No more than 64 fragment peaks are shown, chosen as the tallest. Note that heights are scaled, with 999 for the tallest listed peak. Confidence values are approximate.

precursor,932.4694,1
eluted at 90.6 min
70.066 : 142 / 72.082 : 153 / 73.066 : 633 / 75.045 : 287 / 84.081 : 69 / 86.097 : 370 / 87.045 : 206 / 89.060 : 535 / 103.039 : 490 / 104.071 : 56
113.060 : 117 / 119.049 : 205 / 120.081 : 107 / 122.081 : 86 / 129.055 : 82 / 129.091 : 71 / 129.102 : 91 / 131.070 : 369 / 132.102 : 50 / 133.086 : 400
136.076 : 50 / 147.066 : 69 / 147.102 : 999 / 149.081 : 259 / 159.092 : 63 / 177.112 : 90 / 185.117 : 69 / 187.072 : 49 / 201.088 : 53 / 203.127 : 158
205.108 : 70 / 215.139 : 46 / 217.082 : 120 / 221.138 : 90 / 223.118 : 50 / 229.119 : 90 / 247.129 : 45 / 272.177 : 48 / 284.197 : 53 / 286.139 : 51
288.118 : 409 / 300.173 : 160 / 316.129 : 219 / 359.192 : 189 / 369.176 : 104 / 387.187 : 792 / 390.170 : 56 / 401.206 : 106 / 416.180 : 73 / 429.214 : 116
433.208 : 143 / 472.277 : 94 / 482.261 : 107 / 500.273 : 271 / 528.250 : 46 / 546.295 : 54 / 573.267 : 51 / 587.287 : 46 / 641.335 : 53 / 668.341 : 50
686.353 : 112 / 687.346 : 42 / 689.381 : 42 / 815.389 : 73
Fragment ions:
247.129: y2 +EV
433.208: y3 +W
546.295: y4 +I
217.082: b2 +SE
288.118: b3 +A
387.187: b4 +V
500.273: b5 +I
686.353: b6 +W
815.389: b7 +E
229.119: y2-H2O
369.176: b4-H2O
482.261: b5-H2O
668.341: b6-H2O
359.192: a4
472.277: a5
284.197: int AVI
429.214: int IWE
72.082: imm(V)
86.097: imm(L/I)
159.092: imm(W)
Suggested sequence: SEAVIWEV [0.98]
Formula: C43H65N9O14 | Calculated mass: 931.4651 Da | Precursor mass error: -3.2 ppm | Cleavages seen: 6 of 7 | Measured neutral mass: 931.462 Da

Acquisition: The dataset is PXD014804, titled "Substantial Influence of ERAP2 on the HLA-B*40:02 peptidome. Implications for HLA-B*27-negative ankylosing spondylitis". Sample from Homo sapiens. Enzyme: none (no digestion step). Acquired on Q Exactive with HCD.